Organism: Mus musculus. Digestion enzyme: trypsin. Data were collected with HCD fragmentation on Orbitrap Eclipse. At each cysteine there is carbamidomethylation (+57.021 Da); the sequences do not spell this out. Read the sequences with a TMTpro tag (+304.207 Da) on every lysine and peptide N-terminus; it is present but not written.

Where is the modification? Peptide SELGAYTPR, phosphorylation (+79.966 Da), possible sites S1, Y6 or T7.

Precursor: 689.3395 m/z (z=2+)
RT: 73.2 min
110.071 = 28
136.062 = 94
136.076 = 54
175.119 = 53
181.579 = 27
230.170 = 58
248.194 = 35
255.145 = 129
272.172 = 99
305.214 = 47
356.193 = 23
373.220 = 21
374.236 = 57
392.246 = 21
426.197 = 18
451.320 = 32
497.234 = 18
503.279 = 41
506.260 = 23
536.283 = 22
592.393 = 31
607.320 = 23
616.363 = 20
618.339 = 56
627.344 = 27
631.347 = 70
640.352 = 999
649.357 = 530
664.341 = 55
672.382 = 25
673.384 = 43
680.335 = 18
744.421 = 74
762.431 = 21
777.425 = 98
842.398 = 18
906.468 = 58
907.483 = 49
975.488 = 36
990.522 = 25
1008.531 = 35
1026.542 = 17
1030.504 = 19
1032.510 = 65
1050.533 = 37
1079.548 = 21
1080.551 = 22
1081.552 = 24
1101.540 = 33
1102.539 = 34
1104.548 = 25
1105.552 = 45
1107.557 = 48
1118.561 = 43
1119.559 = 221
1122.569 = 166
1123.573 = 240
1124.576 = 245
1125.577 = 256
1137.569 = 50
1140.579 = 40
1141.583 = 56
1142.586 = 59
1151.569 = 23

S1, not Y6, is consistent with y6 at 664.341, y7 at 777.425 and y8 at 906.468. y6 at 664.341, y7 at 777.425 and y8 at 906.468 can be matched with the modification on S1, but not with it on T7. Position of the modification: S1. Written out: S[Phospho]ELGAYTPR.

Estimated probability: 99%
Ions assigned:
m/z 136.08: immonium Y
m/z 175.12: y1
m/z 255.15: y2-17
m/z 272.17: y2
m/z 305.21: cleaved tag
m/z 356.19: y3-17
m/z 373.22: y3
m/z 503.28: b2-98
m/z 536.28: y4
m/z 607.32: y5
m/z 616.36: b3-98
m/z 640.35: precursor-98^2+
m/z 664.34: y6
m/z 673.38: b4-98
m/z 680.34: precursor-18^2+
m/z 744.42: b5-98
m/z 777.43: y7
m/z 842.40: b5
m/z 906.47: y8
m/z 907.48: b6-98
m/z 1008.53: b7-98